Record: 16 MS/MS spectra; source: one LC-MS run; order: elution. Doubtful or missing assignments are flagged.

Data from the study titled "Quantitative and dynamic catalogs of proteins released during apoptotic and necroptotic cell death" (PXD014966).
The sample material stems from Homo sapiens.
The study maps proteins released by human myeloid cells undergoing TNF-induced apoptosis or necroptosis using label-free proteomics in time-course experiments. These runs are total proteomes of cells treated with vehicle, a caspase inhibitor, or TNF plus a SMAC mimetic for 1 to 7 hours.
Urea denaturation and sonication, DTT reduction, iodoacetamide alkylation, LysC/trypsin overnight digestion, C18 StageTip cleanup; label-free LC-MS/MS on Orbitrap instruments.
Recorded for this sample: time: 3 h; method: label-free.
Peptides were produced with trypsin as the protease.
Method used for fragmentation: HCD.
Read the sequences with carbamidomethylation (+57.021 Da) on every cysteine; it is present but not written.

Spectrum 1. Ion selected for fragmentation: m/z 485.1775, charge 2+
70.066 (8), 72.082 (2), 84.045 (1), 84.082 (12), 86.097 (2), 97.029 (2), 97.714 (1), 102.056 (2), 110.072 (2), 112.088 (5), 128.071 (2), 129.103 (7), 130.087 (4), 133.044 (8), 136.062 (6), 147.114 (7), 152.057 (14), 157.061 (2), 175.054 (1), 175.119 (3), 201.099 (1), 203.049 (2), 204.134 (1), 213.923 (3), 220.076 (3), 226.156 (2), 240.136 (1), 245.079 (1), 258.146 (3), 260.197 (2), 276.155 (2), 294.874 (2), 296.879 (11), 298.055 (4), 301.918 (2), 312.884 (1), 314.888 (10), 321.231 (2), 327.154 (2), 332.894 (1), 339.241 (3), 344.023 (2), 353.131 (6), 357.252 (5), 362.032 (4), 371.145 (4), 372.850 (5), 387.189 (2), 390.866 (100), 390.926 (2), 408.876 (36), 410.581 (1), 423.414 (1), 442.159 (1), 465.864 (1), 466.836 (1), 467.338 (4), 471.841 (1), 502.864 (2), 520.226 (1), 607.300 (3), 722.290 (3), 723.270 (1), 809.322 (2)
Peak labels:
m/z 84.05: immonium E-H2O
m/z 84.08: immonium K-NH3
m/z 102.06: immonium E
m/z 129.10: y1-H2O
m/z 130.09: y1-NH3
m/z 133.04: a1
m/z 147.11: y1
m/z 220.08: a2
m/z 258.15: y2-H2O
m/z 276.16: y2
m/z 353.13: y6-NH3^2+
m/z 387.19: y3-H2O
m/z 520.23: y4
m/z 722.29: y6
m/z 809.32: y7
Call: CSDSDEEK, probability 90%
Modifications: only the fixed ones
Elemental formula: C35H56N10O20S
Calculated mass: 968.3393 Da
Bonds covered: 5 of 7
Protein's organism: Homo sapiens
Order not shown by the fragments: D3-S4, D5-E6

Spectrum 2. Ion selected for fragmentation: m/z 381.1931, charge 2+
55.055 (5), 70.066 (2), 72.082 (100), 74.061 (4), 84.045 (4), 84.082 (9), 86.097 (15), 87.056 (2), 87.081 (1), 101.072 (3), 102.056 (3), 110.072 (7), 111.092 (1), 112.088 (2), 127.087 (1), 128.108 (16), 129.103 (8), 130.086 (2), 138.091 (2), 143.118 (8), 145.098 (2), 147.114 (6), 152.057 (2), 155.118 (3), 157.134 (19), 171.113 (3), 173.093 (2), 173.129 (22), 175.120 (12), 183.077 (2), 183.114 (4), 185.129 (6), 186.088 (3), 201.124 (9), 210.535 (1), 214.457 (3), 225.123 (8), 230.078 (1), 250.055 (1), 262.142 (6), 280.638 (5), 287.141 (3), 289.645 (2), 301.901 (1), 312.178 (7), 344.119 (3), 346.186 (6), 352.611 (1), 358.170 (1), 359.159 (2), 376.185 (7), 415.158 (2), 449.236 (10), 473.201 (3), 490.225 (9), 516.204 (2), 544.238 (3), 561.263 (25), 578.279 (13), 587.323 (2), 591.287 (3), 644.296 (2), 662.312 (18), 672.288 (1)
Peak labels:
m/z 72.08: immonium V
m/z 74.06: immonium T
m/z 84.08: immonium K-NH3
m/z 87.06: immonium N
m/z 129.10: y1-H2O
m/z 130.09: y1-NH3
m/z 145.10: internal TA-CO
m/z 147.11: y1
m/z 173.09: internal TA
m/z 173.13: a2
m/z 183.11: b2-H2O
m/z 186.09: internal AN
m/z 201.12: b2
m/z 230.08: internal ND
m/z 262.14: y2
m/z 344.12: internal NND
m/z 358.17: y3-H2O
m/z 359.16: y3-NH3
m/z 376.19: y3
m/z 415.16: internal ANND
m/z 473.20: y4-NH3
m/z 490.23: y4
m/z 544.24: y5-NH3
m/z 561.26: y5
m/z 644.30: y6-H2O
m/z 662.31: y6
Call: VTANNDK, probability 99%
Modifications: none
Elemental formula: C30H52N10O13
Calculated mass: 760.3715 Da
Bonds covered: 6 of 6
Protein's organism: Homo sapiens
Order not shown by the fragments: none

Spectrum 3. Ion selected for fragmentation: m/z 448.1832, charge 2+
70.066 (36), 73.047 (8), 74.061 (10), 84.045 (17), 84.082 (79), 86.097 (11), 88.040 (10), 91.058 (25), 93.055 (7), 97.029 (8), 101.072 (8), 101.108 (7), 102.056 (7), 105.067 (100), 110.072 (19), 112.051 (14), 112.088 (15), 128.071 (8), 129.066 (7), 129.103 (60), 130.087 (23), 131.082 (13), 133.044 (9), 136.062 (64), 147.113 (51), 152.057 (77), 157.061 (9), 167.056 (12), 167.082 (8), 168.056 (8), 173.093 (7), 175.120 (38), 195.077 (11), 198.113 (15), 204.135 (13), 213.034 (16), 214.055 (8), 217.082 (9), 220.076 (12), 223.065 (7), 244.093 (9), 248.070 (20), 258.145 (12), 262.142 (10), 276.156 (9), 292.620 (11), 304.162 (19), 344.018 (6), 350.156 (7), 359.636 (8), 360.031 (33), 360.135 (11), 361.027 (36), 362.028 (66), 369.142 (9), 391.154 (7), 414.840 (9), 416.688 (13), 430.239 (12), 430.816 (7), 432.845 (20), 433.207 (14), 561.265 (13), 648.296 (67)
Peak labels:
m/z 84.05: immonium E-H2O
m/z 101.07: immonium Q
m/z 102.06: immonium E
m/z 112.09: immonium R-NH3
m/z 133.04: immonium C(cam)
m/z 175.12: y1
m/z 220.08: a2
m/z 248.07: b2
m/z 304.16: y2
m/z 433.21: y3
m/z 561.27: y4
m/z 648.30: y5
Call: SCSQEER, probability 90%
Modifications: only the fixed ones
Elemental formula: C32H54N12O16S
Calculated mass: 894.3501 Da
Bonds covered: 5 of 6
Protein's organism: Homo sapiens
Order not shown by the fragments: S1-C2

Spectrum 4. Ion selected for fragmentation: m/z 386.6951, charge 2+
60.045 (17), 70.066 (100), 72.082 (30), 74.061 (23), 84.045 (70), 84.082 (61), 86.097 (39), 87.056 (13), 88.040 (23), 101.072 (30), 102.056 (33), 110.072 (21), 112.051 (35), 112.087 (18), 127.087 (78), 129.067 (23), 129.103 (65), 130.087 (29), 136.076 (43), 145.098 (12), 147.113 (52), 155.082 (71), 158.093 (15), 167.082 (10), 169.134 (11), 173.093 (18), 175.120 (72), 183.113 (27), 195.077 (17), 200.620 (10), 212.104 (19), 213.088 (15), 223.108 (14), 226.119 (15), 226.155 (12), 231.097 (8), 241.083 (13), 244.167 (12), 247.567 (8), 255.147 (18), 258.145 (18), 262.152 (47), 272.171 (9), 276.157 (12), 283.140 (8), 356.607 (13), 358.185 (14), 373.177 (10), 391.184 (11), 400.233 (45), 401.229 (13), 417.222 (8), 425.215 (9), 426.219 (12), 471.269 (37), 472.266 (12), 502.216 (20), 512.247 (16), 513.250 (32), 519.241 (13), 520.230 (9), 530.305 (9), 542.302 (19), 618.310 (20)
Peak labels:
m/z 70.07: immonium P
m/z 72.08: immonium V
m/z 84.05: immonium E-H2O
m/z 84.08: immonium K-NH3
m/z 88.04: immonium D
m/z 101.07: immonium Q
m/z 102.06: immonium E
m/z 127.09: a2
m/z 129.10: y1-H2O
m/z 130.09: y1-NH3
m/z 147.11: y1
m/z 155.08: b2
m/z 226.16: a3
m/z 358.19: y6^2+
m/z 391.18: y3
m/z 502.22: y4-NH3
m/z 519.24: y4
m/z 618.31: y5
Call: GPVQEDK, probability 95%
Modifications: none
Elemental formula: C32H53N9O13
Calculated mass: 771.3763 Da
Bonds covered: 5 of 6
Protein's organism: Homo sapiens
Order not shown by the fragments: E5-D6

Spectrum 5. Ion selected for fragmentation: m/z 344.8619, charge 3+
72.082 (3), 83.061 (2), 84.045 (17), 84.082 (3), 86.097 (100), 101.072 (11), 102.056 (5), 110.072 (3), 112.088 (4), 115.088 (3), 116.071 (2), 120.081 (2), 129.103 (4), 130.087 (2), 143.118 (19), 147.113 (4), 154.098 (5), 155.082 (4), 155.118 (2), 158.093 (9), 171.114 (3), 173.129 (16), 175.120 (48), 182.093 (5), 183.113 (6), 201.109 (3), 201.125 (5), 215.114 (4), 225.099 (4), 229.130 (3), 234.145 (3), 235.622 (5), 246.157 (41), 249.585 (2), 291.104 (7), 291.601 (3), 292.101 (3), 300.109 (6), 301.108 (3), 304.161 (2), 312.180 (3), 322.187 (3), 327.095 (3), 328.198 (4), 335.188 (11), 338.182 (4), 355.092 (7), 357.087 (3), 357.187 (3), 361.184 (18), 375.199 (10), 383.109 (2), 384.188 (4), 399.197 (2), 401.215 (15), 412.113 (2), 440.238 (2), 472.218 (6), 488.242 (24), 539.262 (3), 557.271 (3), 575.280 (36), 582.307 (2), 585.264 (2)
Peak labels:
m/z 84.05: immonium Q-NH3
m/z 86.10: immonium L/I
m/z 101.07: immonium Q
m/z 110.07: immonium H
m/z 112.09: immonium R-NH3
m/z 158.09: y1-NH3
m/z 175.12: y1
m/z 225.10: b2
m/z 312.18: y2
m/z 338.18: b3
m/z 440.24: y3
m/z 582.31: y5
Call: SHLLAAQHR, probability 55%; HSLVRHQR, probability 40%
The evidence is split between these peptides.

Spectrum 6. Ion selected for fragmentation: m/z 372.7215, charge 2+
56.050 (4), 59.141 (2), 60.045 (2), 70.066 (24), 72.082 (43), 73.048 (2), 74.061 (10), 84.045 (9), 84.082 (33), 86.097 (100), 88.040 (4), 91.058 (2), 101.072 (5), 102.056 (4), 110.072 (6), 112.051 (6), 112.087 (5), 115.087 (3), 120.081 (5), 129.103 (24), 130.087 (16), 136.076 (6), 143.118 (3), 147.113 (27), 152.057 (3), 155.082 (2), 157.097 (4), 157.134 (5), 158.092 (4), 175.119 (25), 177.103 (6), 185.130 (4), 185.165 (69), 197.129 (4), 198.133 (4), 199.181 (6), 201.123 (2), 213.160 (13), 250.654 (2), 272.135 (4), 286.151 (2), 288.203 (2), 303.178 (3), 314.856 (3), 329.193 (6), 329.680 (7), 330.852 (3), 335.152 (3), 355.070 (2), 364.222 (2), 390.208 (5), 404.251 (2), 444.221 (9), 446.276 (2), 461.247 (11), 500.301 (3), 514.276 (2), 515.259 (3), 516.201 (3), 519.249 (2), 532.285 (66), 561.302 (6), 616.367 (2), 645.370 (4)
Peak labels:
m/z 72.08: immonium V
m/z 74.06: immonium T
m/z 86.10: immonium L/I
m/z 112.09: immonium R-NH3
m/z 157.13: internal IA-CO
m/z 158.09: y1-NH3
m/z 175.12: y1
m/z 185.13: internal IA
m/z 185.17: a2
m/z 213.16: b2
m/z 272.14: y2-NH3
m/z 390.21: y3
m/z 444.22: y4-NH3
m/z 461.25: y4
m/z 514.28: y5-H2O
m/z 515.26: y5-NH3
m/z 532.29: y5
m/z 645.37: y6
Call: VIAATNR, probability 99%
Modifications: none
Elemental formula: C31H57N11O10
Calculated mass: 743.4290 Da
Bonds covered: 5 of 6
Protein's organism: Homo sapiens
Order not shown by the fragments: T5-N6

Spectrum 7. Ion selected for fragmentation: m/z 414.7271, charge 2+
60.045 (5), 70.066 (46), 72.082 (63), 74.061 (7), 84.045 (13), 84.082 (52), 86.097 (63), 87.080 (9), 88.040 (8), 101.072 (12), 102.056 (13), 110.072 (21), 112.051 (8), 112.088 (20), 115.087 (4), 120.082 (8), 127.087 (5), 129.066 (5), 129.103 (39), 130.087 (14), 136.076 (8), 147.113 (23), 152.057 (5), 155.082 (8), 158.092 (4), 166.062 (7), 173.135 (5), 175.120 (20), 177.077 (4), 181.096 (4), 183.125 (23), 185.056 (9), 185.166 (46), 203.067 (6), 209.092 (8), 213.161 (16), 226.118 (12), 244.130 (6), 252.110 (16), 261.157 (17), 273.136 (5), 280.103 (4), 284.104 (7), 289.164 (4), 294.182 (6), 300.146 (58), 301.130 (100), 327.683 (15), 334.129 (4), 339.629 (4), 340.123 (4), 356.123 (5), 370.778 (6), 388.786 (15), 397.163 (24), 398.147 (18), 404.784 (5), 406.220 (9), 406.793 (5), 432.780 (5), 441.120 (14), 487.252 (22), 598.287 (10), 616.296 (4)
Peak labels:
m/z 70.07: immonium P
m/z 72.08: immonium V
m/z 84.05: immonium E-H2O
m/z 84.08: immonium K-NH3
m/z 86.10: immonium L/I
m/z 102.06: immonium E
m/z 129.10: y1-H2O
m/z 130.09: y1-NH3
m/z 147.11: y1
m/z 185.17: a2
m/z 213.16: b2
m/z 244.13: y4^2+
m/z 261.16: y2
m/z 487.25: y4
m/z 598.29: y5-H2O
m/z 616.30: y5
Call: VLEPENK, probability 95%
Modifications: none
Elemental formula: C36H61N9O13
Calculated mass: 827.4389 Da
Bonds covered: 4 of 6
Protein's organism: Homo sapiens
Order not shown by the fragments: V1-L2, P4-E5

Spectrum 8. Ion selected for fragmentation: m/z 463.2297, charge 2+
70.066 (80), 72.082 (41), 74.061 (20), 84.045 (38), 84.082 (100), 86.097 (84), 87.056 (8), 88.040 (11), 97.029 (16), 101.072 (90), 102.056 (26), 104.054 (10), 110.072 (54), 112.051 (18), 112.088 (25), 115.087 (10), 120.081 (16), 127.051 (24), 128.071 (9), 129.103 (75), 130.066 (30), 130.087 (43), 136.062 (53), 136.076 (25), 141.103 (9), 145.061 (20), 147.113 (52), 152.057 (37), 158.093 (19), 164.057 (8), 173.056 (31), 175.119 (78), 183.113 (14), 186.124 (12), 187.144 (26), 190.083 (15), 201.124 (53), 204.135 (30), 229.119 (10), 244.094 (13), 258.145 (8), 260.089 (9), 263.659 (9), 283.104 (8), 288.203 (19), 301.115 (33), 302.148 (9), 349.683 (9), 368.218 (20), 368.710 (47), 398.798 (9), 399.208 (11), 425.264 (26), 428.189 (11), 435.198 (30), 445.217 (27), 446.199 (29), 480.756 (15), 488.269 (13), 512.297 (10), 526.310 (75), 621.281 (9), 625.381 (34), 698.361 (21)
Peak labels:
m/z 74.06: immonium T
m/z 84.08: immonium K-NH3
m/z 88.04: immonium D
m/z 112.09: immonium R-NH3
m/z 129.10: y1-H2O
m/z 130.09: y1-NH3
m/z 136.08: immonium Y
m/z 147.11: y1
m/z 186.12: y2-H2O
m/z 204.14: y2
m/z 435.20: b3
m/z 621.28: b4
Call: RYDWTGK, probability 90%
Modifications: none
Elemental formula: C42H60N12O12
Calculated mass: 924.4454 Da
Bonds covered: 4 of 6
Protein's organism: Homo sapiens
Order not shown by the fragments: R1-D3

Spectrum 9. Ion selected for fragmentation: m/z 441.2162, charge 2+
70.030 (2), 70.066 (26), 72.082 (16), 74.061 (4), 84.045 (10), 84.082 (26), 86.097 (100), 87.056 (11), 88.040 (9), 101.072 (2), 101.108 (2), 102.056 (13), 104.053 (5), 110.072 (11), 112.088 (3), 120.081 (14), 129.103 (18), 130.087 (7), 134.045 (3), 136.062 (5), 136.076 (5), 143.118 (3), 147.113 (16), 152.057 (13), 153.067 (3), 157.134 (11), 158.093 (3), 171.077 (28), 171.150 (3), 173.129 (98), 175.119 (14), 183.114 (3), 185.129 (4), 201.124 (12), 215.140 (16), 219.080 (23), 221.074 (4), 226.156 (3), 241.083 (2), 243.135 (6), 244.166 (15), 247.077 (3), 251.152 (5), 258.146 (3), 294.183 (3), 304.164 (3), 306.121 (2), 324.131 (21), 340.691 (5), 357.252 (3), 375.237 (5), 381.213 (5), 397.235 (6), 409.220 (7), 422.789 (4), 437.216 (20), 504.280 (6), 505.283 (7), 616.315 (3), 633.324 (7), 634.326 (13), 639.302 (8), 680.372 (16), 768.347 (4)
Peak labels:
m/z 84.05: immonium E-H2O
m/z 84.08: immonium K-NH3
m/z 86.10: immonium L/I
m/z 101.11: immonium K
m/z 102.06: immonium E
m/z 120.08: immonium F
m/z 129.10: y1-H2O
m/z 130.09: y1-NH3
m/z 147.11: y1
m/z 215.14: a2
m/z 243.14: b2
m/z 294.18: y2
m/z 381.21: y3
m/z 639.30: y5
m/z 768.35: y6
Call: LEEESFK, probability 95%
Modifications: none
Elemental formula: C39H60N8O15
Calculated mass: 880.4178 Da
Bonds covered: 5 of 6
Protein's organism: Homo sapiens
Order not shown by the fragments: none

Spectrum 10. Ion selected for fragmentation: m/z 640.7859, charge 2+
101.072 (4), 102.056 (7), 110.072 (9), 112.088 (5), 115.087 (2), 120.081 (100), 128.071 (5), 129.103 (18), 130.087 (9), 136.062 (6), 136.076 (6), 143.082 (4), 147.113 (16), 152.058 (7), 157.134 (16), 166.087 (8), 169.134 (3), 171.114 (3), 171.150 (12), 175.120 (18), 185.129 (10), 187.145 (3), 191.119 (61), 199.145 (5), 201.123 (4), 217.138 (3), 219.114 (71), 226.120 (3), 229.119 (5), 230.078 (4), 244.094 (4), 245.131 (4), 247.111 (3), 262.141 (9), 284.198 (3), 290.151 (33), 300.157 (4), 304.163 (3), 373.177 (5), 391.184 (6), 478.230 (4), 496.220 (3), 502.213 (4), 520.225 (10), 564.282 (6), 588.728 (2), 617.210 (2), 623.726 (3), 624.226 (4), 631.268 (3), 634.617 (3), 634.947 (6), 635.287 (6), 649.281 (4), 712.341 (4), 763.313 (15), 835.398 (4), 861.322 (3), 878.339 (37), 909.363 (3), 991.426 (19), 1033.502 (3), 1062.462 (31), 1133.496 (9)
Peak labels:
m/z 102.06: immonium E
m/z 115.09: internal AA-CO
m/z 120.08: immonium F
m/z 129.10: y1-H2O
m/z 130.09: y1-NH3
m/z 143.08: internal AA
m/z 147.11: y1
m/z 157.13: internal AL-CO
m/z 185.13: internal AL
m/z 191.12: a2
m/z 201.12: internal LD-CO
m/z 219.11: b2
m/z 229.12: internal LD
m/z 230.08: internal DN
m/z 244.09: internal NE
m/z 262.14: y2
m/z 290.15: b3
m/z 300.16: internal ALD
m/z 373.18: y3-H2O
m/z 391.18: y3
m/z 496.22: y8^2+
m/z 502.21: y4-H2O
m/z 520.23: y4
m/z 763.31: y6
m/z 861.32: y7-NH3
m/z 878.34: y7
m/z 991.43: y8
m/z 1062.46: y9
m/z 1133.50: y10
Call: FAALDNEEEDK, probability 99%
Modifications: none
Elemental formula: C54H81N13O23
Calculated mass: 1279.5568 Da
Bonds covered: 9 of 10
Protein's organism: Homo sapiens
Order not shown by the fragments: N6-E7

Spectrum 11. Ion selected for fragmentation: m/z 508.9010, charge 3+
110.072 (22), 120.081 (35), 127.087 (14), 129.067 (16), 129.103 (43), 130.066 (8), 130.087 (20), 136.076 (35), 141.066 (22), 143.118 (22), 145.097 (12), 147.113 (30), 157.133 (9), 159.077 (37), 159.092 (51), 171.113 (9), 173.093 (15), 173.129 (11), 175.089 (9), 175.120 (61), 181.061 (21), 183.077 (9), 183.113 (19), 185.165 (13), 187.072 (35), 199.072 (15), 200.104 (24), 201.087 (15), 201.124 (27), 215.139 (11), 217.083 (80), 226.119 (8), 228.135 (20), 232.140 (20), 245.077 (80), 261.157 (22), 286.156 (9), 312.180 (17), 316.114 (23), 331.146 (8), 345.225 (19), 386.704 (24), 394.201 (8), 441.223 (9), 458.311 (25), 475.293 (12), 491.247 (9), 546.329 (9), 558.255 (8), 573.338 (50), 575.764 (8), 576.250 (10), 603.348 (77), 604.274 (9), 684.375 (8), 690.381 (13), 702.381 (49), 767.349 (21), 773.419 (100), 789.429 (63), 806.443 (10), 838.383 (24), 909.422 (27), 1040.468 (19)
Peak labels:
m/z 110.07: immonium H
m/z 136.08: immonium Y
m/z 159.08: a2
m/z 175.12: y1
m/z 187.07: b2
m/z 312.18: y2
m/z 331.15: internal AQM
m/z 441.22: y3
m/z 575.76: y9-H2O^2+
m/z 576.25: y9-NH3^2+
m/z 604.27: y4
m/z 767.35: y5
m/z 838.38: y6
m/z 909.42: y7
m/z 1040.47: y8
Call: GEVAQMAAYYEHR, probability 99%
Modifications: none
Elemental formula: C66H97N19O21S
Calculated mass: 1523.6827 Da
Bonds covered: 9 of 12
Protein's organism: Homo sapiens
Order not shown by the fragments: G1-E2, V3-Q5
Apparently also in the isolation window: GAVWGATLNK (2+, m/z 508.78): b2 129.07, y1 147.11, b3 228.14, y2 261.16, y5 546.33, y6 603.35, y7 789.43

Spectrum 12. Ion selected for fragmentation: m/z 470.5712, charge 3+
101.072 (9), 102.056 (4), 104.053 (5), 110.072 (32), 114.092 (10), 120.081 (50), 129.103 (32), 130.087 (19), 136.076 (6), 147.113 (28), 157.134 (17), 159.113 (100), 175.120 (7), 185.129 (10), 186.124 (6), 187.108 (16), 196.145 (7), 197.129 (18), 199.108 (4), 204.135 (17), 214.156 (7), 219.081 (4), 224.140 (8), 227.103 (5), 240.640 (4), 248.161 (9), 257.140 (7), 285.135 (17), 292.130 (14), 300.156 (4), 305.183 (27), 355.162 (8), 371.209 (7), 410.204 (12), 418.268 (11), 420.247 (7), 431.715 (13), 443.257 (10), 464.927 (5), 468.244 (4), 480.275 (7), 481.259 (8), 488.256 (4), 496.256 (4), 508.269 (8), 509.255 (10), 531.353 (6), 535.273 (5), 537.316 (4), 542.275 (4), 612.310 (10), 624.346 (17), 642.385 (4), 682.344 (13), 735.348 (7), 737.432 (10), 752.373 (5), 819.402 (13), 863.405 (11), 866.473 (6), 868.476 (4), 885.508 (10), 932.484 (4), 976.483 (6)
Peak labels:
m/z 110.07: immonium H
m/z 120.08: immonium F
m/z 129.10: y1-H2O
m/z 130.09: y1-NH3
m/z 147.11: y1
m/z 159.11: a2
m/z 187.11: b2
m/z 248.16: y2
m/z 257.14: internal HF-CO
m/z 285.14: internal HF
m/z 292.13: internal SGF
m/z 410.20: y7^2+
m/z 420.25: y4
m/z 535.27: y5
m/z 612.31: y11^2+
m/z 682.34: y6
m/z 819.40: y7
m/z 932.48: y8
Call: SVSGFLHFDTATK, probability 90%
Modifications: none
Elemental formula: C64H96N16O20
Calculated mass: 1408.6987 Da
Bonds covered: 8 of 12
Protein's organism: Homo sapiens
Order not shown by the fragments: S1-V2, S3-F5, T10-A11
Apparently also in the isolation window: QLFHPEQLITGK (3+, m/z 470.93): y2 204.14, y3 305.18, y4 418.27, y5 531.35, b6 752.37, y8 885.51

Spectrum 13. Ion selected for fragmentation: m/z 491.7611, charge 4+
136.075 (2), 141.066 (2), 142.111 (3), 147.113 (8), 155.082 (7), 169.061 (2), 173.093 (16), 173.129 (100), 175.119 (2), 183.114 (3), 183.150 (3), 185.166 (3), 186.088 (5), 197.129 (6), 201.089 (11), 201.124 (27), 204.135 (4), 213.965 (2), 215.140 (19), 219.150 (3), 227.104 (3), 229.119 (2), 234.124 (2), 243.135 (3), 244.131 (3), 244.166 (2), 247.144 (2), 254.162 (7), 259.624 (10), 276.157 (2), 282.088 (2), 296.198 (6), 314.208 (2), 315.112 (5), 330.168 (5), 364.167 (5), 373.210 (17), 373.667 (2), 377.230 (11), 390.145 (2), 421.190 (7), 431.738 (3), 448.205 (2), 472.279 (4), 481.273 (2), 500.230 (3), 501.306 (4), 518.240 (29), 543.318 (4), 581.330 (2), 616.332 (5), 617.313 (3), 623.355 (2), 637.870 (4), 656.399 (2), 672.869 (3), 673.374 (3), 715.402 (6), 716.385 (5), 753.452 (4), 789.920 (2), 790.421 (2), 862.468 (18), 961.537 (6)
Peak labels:
m/z 147.11: y1
m/z 173.13: a2
m/z 183.11: b2-H2O
m/z 201.12: b2
m/z 244.17: a3
m/z 276.16: y2
m/z 373.21: y3
m/z 623.36: y5
m/z 672.87: y12^2+
m/z 673.37: y12^2+ isotope
m/z 716.39: y13^2+
m/z 789.92: y14^2+
m/z 790.42: y14^2+ isotope
Call: SLANFSAGEHTILHLPEK, probability 90%
Modifications: none
Elemental formula: C88H138N24O27
Calculated mass: 1963.0163 Da
Bonds covered: 8 of 17
Protein's organism: Homo sapiens
Order not shown by the fragments: S1-L2, A3-N4, A7-L13, H14-L15
Apparently also in the isolation window: AELSLVFVDKPEK (3+, m/z 492.28): b2 201.09, y4 501.31, y5 616.33, y6 715.40, y7 862.47, y8 961.54

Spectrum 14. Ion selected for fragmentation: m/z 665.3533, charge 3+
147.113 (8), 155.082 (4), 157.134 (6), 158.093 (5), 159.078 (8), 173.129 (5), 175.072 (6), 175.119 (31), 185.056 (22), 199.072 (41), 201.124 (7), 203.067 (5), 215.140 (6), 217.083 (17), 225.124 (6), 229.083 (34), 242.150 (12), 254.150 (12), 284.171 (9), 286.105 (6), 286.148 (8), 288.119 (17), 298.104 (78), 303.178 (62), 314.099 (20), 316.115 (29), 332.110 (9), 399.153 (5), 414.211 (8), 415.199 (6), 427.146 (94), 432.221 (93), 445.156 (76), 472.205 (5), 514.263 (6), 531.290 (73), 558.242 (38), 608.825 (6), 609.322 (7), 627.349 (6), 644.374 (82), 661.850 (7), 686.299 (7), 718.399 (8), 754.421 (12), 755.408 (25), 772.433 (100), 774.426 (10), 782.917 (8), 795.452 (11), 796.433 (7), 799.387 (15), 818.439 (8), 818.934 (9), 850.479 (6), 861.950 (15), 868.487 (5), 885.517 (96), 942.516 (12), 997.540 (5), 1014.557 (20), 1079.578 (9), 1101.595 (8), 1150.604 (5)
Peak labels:
m/z 147.11: y1
m/z 159.08: b2
m/z 254.15: b3-H2O
m/z 284.17: y2
m/z 661.85: y14^2+
m/z 718.40: y15^2+
m/z 755.41: b8-H2O
m/z 782.92: y16^2+
m/z 795.45: y9
m/z 799.39: b18^2+
m/z 818.44: y17^2+
m/z 818.93: y17^2+ isotope
m/z 861.95: y18^2+
m/z 942.52: y10
m/z 1079.58: y11
m/z 1150.60: y12
Call: GTLSAELTAAHFGGGGGLLHK, probability 90%
Modifications: none
Elemental formula: C88H140N26O27
Calculated mass: 1993.0381 Da
Bonds covered: 13 of 20
Protein's organism: Homo sapiens
Order not shown by the fragments: G1-T2, T8-A9, G13-L18

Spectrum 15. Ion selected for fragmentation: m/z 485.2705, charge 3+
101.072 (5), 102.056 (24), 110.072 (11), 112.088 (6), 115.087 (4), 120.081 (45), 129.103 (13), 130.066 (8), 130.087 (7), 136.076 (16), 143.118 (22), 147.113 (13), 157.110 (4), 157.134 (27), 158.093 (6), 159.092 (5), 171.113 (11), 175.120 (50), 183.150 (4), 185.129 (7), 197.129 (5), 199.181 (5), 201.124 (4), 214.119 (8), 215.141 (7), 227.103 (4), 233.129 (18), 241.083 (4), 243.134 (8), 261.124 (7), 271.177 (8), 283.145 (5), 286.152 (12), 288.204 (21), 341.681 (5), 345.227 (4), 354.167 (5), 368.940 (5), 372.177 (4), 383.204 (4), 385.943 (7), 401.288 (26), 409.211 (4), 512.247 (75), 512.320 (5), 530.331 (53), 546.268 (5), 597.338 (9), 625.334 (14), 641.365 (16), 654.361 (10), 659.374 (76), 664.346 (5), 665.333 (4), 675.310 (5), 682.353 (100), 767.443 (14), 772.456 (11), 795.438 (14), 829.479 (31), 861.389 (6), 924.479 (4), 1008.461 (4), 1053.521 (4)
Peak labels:
m/z 102.06: immonium E
m/z 112.09: immonium R-NH3
m/z 157.11: y1-H2O
m/z 158.09: y1-NH3
m/z 175.12: y1
m/z 215.14: internal EL-CO
m/z 243.13: internal EL
m/z 271.18: y2-NH3
m/z 286.15: b2
m/z 288.20: y2
m/z 341.68: b6^2+
m/z 354.17: internal LEE-H2O
m/z 372.18: internal LEE
m/z 401.29: y3
m/z 512.32: y4-H2O
m/z 530.33: y4
m/z 641.37: y5-H2O
m/z 654.36: a6
m/z 659.37: y5
m/z 664.35: b6-H2O
m/z 665.33: b6-NH3
m/z 682.35: b6
m/z 767.44: a7
m/z 772.46: y6
m/z 795.44: b7
m/z 924.48: b8
m/z 1053.52: b9
Call: REGELPLEELLR, probability 98%
Modifications: none
Elemental formula: C63H108N18O21
Calculated mass: 1452.7936 Da
Bonds covered: 7 of 11
Protein's organism: Homo sapiens
Order not shown by the fragments: R1-E2, G3-P6

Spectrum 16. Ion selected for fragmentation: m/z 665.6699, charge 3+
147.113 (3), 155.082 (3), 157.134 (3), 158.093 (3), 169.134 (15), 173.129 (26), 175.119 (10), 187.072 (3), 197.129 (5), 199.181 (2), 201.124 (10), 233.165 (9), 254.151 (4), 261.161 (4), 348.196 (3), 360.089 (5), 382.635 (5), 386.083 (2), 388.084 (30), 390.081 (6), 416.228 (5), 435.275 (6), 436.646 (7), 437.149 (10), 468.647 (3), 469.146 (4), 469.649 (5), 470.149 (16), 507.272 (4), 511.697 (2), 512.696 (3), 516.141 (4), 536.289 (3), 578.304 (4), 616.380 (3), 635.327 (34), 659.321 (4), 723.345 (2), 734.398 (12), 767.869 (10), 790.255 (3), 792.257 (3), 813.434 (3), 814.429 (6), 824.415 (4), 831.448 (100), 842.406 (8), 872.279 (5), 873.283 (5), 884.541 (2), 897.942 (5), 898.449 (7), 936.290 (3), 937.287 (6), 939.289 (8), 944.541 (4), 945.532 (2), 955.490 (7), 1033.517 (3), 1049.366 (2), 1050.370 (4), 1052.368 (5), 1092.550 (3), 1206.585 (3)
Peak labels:
m/z 158.09: y1-NH3
m/z 173.13: a2
m/z 175.12: y1
m/z 201.12: b2
m/z 348.20: b3
m/z 435.28: y3
m/z 659.32: y10-NH3^2+
m/z 767.87: y12^2+
m/z 824.42: y13^2+
m/z 842.41: y6
m/z 897.94: y14^2+
m/z 898.45: y14^2+ isotope
m/z 955.49: y7
m/z 1092.55: y8
m/z 1206.59: y9
Call: SIFLAEQNHLYEDLFR, probability 99%
Modifications: none
Elemental formula: C92H135N23O27
Calculated mass: 1993.9898 Da
Bonds covered: 9 of 15
Protein's organism: Homo sapiens
Order not shown by the fragments: S1-I2, A5-Q7, Y11-D13, L14-F15